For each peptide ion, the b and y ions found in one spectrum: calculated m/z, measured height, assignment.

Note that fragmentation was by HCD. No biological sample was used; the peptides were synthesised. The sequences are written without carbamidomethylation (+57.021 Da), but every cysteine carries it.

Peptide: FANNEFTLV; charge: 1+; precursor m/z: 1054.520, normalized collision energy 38
mass 118.0863 intensity 3 assignment y1
mass 219.1128 intensity 100 assignment b2
mass 231.1703 intensity 14 assignment y2
mass 333.1557 intensity 73 assignment b3
mass 447.1987 intensity 42 assignment b4
mass 576.2413 intensity 52 assignment b5
mass 723.3097 intensity 4 assignment b6